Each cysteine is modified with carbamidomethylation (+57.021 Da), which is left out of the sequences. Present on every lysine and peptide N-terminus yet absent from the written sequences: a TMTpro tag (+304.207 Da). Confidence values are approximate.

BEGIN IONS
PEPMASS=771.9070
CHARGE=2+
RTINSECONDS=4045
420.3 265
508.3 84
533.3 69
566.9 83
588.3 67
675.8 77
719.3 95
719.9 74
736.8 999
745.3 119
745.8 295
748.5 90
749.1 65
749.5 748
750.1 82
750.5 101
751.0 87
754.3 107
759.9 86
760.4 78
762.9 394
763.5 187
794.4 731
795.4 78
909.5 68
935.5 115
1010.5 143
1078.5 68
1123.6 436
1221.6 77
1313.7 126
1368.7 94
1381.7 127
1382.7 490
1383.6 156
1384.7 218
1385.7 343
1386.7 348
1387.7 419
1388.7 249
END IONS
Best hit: DLTDSVNTAFR (high)
Elemental formula: C60[13C]7H108N16[15N]2O23 | Theoretical neutral mass: 1541.8010 Da | Mass error: -1.0 ppm | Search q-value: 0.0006 | Precursor neutral mass: 1541.799 Da | Order taken from the database: S5-V6, N7-A9
Annotation: 794.4: y7; 909.5: y8; 1010.5: y9; 1123.6: y10; 420.3: b1; 533.3: b2; 749.5: b4; 935.5: b6; 1221.6: b9; 1368.7: b10; 762.9: precursor-H2O++; 795.4: y7 isotope

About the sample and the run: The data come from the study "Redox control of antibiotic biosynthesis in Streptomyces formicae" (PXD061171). The sample under study is from Streptomyces formicae. The sample: material: whole-cell biomass; medium: SFM agar; time: 5 days growth. Protease used: trypsin. MS/MS on Orbitrap Eclipse, fragmentation by CID. Fragment m/z values are accurate only to about 0.5.